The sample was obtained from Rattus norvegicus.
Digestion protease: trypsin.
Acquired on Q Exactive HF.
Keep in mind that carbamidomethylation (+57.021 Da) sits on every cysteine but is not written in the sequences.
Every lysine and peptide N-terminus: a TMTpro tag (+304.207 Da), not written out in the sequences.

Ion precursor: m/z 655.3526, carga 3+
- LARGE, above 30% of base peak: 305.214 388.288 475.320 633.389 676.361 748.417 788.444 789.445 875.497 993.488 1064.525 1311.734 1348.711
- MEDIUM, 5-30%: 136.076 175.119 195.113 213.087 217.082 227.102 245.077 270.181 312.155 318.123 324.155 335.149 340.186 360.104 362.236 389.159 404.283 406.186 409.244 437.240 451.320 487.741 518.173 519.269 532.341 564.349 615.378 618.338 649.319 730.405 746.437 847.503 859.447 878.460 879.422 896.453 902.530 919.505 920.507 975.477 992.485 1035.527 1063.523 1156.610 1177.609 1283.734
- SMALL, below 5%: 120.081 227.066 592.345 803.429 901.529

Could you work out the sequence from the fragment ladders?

For precursor m/z 655.3526 and charge 3+: neutral mass 1963.036 Da.

y series, read from the C-terminus, starting from water plus a proton (19.018):
y1 175.119: +156.101 = R
y2 335.149: +160.030 = C(+57.02)
y3 406.186: +71.037 = A
y4 519.269: +113.083 = L/I
y5 618.338: +99.069 = V
y7 788.444: +170.106 = tentatively A + V, or G + L/I, order unknown
y8 901.529: +113.085 = L/I
The whole peptide (MH+) lies 1062.51 above the last y ion, matching a stretch of undetermined residues

b series from the N-terminal end, starting value H+ (1.007):
b1 362.236: +361.229 = G with the terminal +304.21
b2 475.320: +113.084 = L/I
b3 532.341: +57.021 = G
b4 633.389: +101.048 = T
b5 748.417: +115.028 = D
b7 992.485: +244.068 = tentatively D + E, order unknown
b8 1063.523: +71.038 = A

Sequence with mass gaps: GLGTD{244.068}AL{170.106}VLACR. Any L could be I.

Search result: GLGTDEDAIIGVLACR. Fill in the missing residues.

244.068 Da is ED, whose residues add up to 244.070.
170.106 Da is IG, whose residues add up to 170.106.
Total: 1963.037 Da calculated, 1963.036 Da from the precursor.

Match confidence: very strong
Fragment ions:
- y(1), 175.119
- internal IGV, 270.181
- whole tag, 305.214
- y(2)-NH3, 318.123
- y(2), 335.149
- internal DED, 360.104
- b(1), 362.236
- y(3)-NH3, 389.159
- y(3), 406.186
- b(2), 475.320
- y(4), 519.269
- b(3), 532.341
- b(4)-H2O, 615.378
- y(5), 618.338
- b(4), 633.389
- b(5)-H2O, 730.405
- b(5), 748.417
- y(7), 788.444
- b(6)-H2O, 859.447
- y(8), 901.529
- b(7), 992.485
- a(8), 1035.527
- b(8), 1063.523